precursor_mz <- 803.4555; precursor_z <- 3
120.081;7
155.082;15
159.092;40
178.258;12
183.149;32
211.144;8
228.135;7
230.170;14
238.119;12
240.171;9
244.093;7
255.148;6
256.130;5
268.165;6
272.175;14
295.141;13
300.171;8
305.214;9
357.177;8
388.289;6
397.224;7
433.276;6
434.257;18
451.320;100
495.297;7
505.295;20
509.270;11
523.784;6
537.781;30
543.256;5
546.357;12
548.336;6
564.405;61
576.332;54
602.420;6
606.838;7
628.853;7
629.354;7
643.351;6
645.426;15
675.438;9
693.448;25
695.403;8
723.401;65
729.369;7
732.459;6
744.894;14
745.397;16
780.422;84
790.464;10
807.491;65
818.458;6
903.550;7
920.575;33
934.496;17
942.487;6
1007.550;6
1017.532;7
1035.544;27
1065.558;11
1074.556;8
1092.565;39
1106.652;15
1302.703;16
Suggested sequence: (tmtpro)-EAAFGPGTGPIWLNEIK(tmtpro)
P(correct): 0.99
Alternative assignments: none close
Theoretical neutral mass: 2407.3397 Da; Explained intensity: 78%; Backbone bonds with an ion: 14 of 16; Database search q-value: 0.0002; From protein: Scavenger receptor cysteine-rich type 1 protein M130 (Cd163, Q2VLH6); Protein positions: 982-998; Organism: Mus musculus; Measured neutral mass: 2407.345 Da
Assignments:
120.081;7 imm(F)
155.082;15 int GP
159.092;40 imm(W)
178.258;12 none
183.149;32 int PI-CO
211.144;8 int PI
228.135;7 int LN
230.170;14 none
238.119;12 int PGT-H2O
240.171;9 none
244.093;7 int NE
255.148;6 none
256.130;5 int PGT
268.165;6 int GPI
272.175;14 int IW-CO
295.141;13 none
300.171;8 int IW
305.214;9 tag ion
357.177;8 int LNE
388.289;6 none
397.224;7 int PIW
433.276;6 none
434.257;18 b1
451.320;100 y1
495.297;7 none
505.295;20 b2
509.270;11 none
523.784;6 none
537.781;30 none
543.256;5 int WLNE
546.357;12 none
548.336;6 a3
564.405;61 y2
576.332;54 b3
602.420;6 none
606.838;7 none
628.853;7 none
629.354;7 none
643.351;6 none
645.426;15 none
675.438;9 y3-H2O
693.448;25 y3
695.403;8 a4
723.401;65 b4
729.369;7 none
732.459;6 none
744.894;14 none
745.397;16 none
780.422;84 b5
790.464;10 y4-NH3
807.491;65 y4
818.458;6 none
903.550;7 y5-NH3
920.575;33 y5
934.496;17 b7
942.487;6 none
1007.550;6 a8
1017.532;7 b8-H2O
1035.544;27 b8
1065.558;11 none
1074.556;8 b9-H2O
1092.565;39 b9
1106.652;15 y6
1302.703;16 b11

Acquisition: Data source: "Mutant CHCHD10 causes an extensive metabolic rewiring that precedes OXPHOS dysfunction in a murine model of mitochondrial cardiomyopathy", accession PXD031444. The origin of the sample is Mus musculus. Sample conditions: material: heart. The peptides come from proteins digested with trypsin. Acquisition details: instrument Orbitrap Fusion Lumos, fragmentation HCD.